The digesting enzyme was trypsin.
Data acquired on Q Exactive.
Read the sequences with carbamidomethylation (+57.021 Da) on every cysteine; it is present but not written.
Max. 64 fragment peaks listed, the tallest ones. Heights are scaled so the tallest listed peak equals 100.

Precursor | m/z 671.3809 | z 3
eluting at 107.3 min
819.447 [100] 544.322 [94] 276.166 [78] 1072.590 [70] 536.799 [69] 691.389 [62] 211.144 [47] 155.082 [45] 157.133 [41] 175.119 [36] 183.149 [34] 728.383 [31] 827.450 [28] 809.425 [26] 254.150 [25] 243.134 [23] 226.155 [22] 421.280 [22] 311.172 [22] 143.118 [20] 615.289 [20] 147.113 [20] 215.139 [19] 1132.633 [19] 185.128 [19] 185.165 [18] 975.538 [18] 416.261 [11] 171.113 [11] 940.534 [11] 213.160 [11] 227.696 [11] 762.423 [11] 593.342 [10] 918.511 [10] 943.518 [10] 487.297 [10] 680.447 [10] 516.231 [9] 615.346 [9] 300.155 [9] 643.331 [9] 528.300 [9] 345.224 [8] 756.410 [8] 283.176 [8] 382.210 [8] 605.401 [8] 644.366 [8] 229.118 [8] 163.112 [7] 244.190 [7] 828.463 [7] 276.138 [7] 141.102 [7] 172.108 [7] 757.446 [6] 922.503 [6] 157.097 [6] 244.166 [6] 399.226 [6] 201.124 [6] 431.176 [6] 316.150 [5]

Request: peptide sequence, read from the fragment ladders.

Given a precursor m/z of 671.3809 and a charge of 3+, the neutral mass equals 2011.121 Da.

y ladder (C-terminus first), start = water + proton (19.018):
y1 175.119: +156.101 = R
y3 345.224: +170.105 = possibly A + V, or G + L/I
y4 416.261: +71.037 = A
y5 487.297: +71.036 = A
y6 544.322: +57.025 = G
y7 691.389: +147.067 = F
y8 762.423: +71.034 = A
y9 819.447: +57.024 = G
y10 918.511: +99.064 = V
y11 975.538: +57.027 = G
y12 1072.590: +97.052 = P
Remaining mass between the last y ion and MH+: 939.54 = a gap that this step does not resolve

The b ions, taken from the N-terminus, build up from a proton (1.007):
b2 185.128: +184.121 = possibly A + L/I
b3 300.155: +115.027 = D
b5 516.231: +216.076 = possibly D + T, or E + S
b7 728.383: +212.152 = possibly L/I + V
b8 827.450: +99.067 = V
b9 940.534: +113.084 = L/I

That gives [184.121]D[216.076][212.152]VLPGVGAFGAA[170.105]R; these steps do not settle the rest. Each L may be isoleucine.

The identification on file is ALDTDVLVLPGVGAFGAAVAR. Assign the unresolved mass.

184.121 = AL (calculated 184.121)
216.076 = TD (calculated 216.075)
212.152 = VL (calculated 212.152)
170.105 = VA (calculated 170.106)
The peptide's calculated mass is 2011.110 Da.

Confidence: high
Fragment matches: 175.12: y1 | 345.22: y3 | 416.26: y4 | 487.30: y5 | 544.32: y6 | 691.39: y7 | 762.42: y8 | 819.45: y9 | 918.51: y10 | 975.54: y11 | 1072.59: y12 | 536.80: y12++ | 593.34: y13++ | 185.13: b2 | 300.16: b3 | 516.23: b5 | 728.38: b7 | 827.45: b8 | 940.53: b9 | 157.13: a2 | 143.12: int AV-CO | 155.08: int PG | 157.10: int GV | 171.11: int AV | 183.15: int LP-CO | 185.17: int VL-CO | 201.12: int LD-CO | 211.14: int LP | 213.16: int VL | 229.12: int LD | 254.15: int PGV | 311.17: int PGVG | 316.15: int TDV | 382.21: int PGVGA | 431.18: int DTDV